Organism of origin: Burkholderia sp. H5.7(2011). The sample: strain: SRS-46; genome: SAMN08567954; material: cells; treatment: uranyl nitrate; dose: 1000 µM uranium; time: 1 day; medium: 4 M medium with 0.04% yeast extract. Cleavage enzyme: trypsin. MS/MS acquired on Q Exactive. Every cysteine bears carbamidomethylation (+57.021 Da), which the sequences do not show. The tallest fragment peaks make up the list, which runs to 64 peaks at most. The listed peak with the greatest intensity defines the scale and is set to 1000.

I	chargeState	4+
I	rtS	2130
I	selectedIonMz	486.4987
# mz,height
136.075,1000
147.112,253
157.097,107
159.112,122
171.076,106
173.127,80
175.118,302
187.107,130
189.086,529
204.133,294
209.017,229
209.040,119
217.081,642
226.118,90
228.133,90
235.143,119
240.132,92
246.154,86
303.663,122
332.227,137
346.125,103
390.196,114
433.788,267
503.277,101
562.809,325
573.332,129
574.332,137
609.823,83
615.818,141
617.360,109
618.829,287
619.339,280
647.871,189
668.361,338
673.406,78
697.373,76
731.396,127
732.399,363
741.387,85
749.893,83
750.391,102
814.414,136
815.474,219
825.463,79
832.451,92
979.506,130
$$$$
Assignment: VSEEYVEKFTNGEVKGK [very high]
Mods: none
Elemental formula: C86H135N21O30
Calculated monoisotopic mass: 1941.9684 Da
Precursor mass error: -1.4 ppm
Bond coverage: 12 of 16
Observed mass: 1941.966 Da
Order not fixed by the main ion series: V1-S2, E7-K8, G12-V14
Interpreted peaks:
136.075,imm(Y)
147.112,y1
159.112,a2
187.107,b2
204.133,y2
332.227,y3
346.125,internal SEE
609.823,y11-H2O++
617.360,y6
618.829,y11++
668.361,y12++
731.396,y7
741.387,y13-NH3++
749.893,y13++
750.391,y13++ iso1
814.414,y14++
832.451,y8
979.506,y9